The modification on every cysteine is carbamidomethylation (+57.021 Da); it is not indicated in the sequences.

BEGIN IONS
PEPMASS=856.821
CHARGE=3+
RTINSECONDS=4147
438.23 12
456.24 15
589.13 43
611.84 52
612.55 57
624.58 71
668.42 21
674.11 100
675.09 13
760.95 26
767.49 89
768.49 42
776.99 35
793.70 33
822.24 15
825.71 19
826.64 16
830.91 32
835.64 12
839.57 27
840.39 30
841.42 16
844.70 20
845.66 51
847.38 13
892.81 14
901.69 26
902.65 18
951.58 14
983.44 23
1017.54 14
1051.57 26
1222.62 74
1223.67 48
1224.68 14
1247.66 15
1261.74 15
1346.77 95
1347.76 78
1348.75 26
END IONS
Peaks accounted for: 767.49 y7, 983.44 y9, 1222.62 y12, 611.84 y12(2+), 845.66 y17(2+), 668.42 b7, 589.13 b12(2+), 1247.66 b13, 624.58 b13(2+), 1346.77 b14, 674.11 b14(2+), 793.70 b17(2+), 901.69 b19(2+), 456.24 y4-H2O, 768.49 y7 13C, 1223.67 y12 13C, 1347.76 b14 13C
Proposed sequence: (carb)-GVAGALRPLLQGAVPAASEPPVLDVK
Match confidence: very low, 30%
Close rivals: another sequence or form, medium, 70%
Precursor neutral mass: 2567.441 Da

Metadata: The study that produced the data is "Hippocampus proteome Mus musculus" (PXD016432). Organism(s): Mus musculus. Digestion was done with trypsin. MS2 spectra: CID, acquired on Orbitrap Fusion ETD. Fragment tolerance: 0.5 m/z.